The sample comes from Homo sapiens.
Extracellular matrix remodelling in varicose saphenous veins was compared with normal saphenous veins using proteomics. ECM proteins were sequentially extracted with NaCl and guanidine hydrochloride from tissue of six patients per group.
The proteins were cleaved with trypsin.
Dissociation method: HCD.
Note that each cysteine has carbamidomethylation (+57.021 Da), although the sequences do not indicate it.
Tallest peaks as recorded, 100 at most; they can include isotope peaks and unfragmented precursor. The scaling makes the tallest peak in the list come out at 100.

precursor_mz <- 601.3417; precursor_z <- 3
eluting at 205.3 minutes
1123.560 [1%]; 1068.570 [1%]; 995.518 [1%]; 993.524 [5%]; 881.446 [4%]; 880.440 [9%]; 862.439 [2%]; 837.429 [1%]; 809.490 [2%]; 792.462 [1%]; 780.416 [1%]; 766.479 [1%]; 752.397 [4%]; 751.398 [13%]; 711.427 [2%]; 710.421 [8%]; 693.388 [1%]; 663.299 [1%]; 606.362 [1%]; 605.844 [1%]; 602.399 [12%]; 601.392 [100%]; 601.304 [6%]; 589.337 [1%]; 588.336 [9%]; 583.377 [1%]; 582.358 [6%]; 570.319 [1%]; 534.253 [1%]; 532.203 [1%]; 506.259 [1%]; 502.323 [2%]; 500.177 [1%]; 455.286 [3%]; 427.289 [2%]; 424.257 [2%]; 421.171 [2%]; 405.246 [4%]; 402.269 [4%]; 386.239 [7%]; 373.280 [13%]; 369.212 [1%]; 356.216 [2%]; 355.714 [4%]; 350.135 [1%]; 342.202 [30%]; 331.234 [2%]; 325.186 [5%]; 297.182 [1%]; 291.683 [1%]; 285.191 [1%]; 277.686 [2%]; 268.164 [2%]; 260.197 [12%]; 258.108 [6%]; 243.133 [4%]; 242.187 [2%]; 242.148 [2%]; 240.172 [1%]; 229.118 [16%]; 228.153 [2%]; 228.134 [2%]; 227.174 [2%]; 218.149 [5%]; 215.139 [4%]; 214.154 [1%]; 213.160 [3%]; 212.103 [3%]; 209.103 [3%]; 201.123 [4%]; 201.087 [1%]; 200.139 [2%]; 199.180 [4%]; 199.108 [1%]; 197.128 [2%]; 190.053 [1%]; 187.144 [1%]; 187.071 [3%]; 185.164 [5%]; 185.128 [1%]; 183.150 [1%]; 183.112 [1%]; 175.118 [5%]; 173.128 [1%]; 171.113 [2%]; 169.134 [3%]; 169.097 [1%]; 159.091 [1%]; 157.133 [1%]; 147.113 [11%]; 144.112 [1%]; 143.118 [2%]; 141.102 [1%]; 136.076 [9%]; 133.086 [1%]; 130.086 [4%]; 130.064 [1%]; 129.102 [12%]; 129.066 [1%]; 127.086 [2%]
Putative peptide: [Carbamyl]-KLTPVQVLEYGEAIAK - 0.99
Theoretical neutral mass: 1800.9986 Da | Precursor error: +2.6 ppm | Share of listed intensity explained: 43% | From protein: Sorbin and SH3 domain-containing protein 1 (SORBS1, Q9BX66) | Position in protein: 860-875 | Taxon: Homo sapiens | Precursor neutral mass: 1801.003 Da | Order not shown by the fragments: K1-L2, G11-E12
Fragment ions: 342.202 = VLE internal | 751.398 = y7 | 129.102 = y1-H2O | 147.113 = y1 | 880.440 = y8 | 588.336 = y6 | 136.076 = Imm-Y | 710.421 = b6 | 386.239 = b3 | 582.358 = b5 | 258.108 = GEA internal | 993.524 = y9 | 218.149 = y2 | 325.186 = PVQ internal | 752.397 = y7+i | 130.086 = y1-NH3 | 402.269 = y4 | 881.446 = y8+i | 405.246 = b7^2 | 355.714 = b6^2 | 201.123 = y2-NH3 | 421.171 = YGEA internal | 862.439 = y8-H2O | 809.490 = b7 | 331.234 = y3 | 356.216 = b6^2+i | 200.139 = y2-H2O | 268.164 = b2-NH3 | 711.427 = b6+i | 424.257 = PVQV internal | 242.148 = b4^2 | 570.319 = y6-H2O | 291.683 = b5^2 | 369.212 = b3-NH3 | 792.462 = b7-NH3 | 589.337 = y6+i | 693.388 = b6-NH3 | 144.112 = a1 | 285.191 = b2 | 350.135 = EYG internal